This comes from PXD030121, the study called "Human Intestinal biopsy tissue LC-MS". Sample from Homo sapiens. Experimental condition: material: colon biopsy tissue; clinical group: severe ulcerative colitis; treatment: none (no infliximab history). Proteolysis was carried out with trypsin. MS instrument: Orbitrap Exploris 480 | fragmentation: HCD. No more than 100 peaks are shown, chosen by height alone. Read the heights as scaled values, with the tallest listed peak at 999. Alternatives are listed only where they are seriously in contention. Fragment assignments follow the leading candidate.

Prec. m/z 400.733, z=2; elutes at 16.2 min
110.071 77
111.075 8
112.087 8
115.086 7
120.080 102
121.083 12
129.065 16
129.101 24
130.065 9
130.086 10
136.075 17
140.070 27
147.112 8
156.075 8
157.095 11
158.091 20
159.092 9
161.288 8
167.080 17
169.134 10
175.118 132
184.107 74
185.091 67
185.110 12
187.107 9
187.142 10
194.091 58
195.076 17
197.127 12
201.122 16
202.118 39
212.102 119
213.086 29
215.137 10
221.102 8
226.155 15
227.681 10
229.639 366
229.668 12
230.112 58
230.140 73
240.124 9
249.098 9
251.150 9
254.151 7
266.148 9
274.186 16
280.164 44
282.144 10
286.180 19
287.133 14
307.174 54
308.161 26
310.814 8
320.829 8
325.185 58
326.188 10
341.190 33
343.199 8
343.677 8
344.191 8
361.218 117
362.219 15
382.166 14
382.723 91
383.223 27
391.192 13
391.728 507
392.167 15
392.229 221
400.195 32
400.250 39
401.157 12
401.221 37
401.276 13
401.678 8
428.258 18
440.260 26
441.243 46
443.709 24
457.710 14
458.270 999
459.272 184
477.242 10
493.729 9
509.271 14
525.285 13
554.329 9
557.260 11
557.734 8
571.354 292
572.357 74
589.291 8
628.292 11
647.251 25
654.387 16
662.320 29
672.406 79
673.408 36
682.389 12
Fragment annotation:
175.118 → y(1) +R
274.186 → y(2) +V
361.218 → y(3) +S
458.270 → y(4) +P
229.639 → y(4)(2+)
571.354 → y(5) +L
286.180 → y(5)(2+)
672.406 → y(6) +T
230.112 → b(2) +QT
343.199 → b(3) +L
158.091 → y(1)-NH3
344.191 → y(3)-NH3
440.260 → y(4)-H2O
441.243 → y(4)-NH3
554.329 → y(5)-NH3
654.387 → y(6)-H2O
212.102 → b(2)-H2O
213.086 → b(2)-NH3
325.185 → b(3)-H2O
509.271 → b(5)-H2O
202.118 → a(2)
391.728 → p-H2O(2+)
157.095 → internal PS-CO
167.080 → internal PS-H2O
185.091 → internal PS
187.107 → internal SV
187.142 → internal TL-CO
197.127 → internal TL-H2O
215.137 → internal TL
112.087 → imm(R-NH3)
230.140 → y(4)(2+) 13C
326.188 → b(3)-H2O 13C
362.219 → y(3) 13C
392.229 → p-H2O(2+) 13C
459.272 → y(4) 13C
572.357 → y(5) 13C
673.408 → y(6) 13C
Leading candidate: QTLPSVR
Confidence: 99%
Formula: C34H61N11O11
Share of listed intensity explained: 74%
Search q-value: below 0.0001
Source protein: Actin-binding protein WASF2 (WASF2, Q9Y6W5)
Organism: Homo sapiens
Precursor neutral mass: 799.451 Da
Order not shown by the fragments: none